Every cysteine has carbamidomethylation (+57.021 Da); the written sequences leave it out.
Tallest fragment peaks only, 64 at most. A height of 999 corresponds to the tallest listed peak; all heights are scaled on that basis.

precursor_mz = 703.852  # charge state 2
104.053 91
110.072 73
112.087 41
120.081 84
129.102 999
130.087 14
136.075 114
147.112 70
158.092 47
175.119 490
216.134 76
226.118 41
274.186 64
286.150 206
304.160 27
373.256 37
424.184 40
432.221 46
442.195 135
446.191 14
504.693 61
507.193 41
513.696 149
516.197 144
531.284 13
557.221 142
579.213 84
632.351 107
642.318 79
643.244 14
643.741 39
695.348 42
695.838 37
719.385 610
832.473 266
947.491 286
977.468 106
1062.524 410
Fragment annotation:
175.119 y1
274.186 y2
373.256 y3
632.351 y5
719.385 y6
832.473 y7
947.491 y8
1062.524 y9
158.092 y1-NH3
442.195 b4-H2O
557.221 b5-H2O
216.134 SK internal
446.191 SKDD internal
112.087 imm. R-NH3
Peptide: ESKDDISCVVVR
Reliability: firm
Other contenders: none found
PTMs: only the fixed ones; Chemical formula: C57H99N17O22S; Calculated monoisotopic mass: 1405.6871 Da; Backbone bonds with an ion: 8 of 11; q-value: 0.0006; Order not fixed by the main ion series: E1-K3, C8-V9

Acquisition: Taxon: Arabidopsis thaliana. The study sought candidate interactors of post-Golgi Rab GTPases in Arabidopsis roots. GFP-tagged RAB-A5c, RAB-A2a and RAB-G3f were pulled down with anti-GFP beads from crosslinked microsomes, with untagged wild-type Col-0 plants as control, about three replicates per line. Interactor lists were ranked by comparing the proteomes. The sample: strain: Col-0; material: roots; treatment: naphthyl acetic acid; dose: 5 µM; time: 3 days after treatment (17 days growth); medium: 0.3x Murashige and Skoog, 1% sucrose, liquid; extract: anti-GFP co-immunoprecipitation of crosslinked microsomes. Proteolysis was carried out with trypsin. Measured on Q Exactive.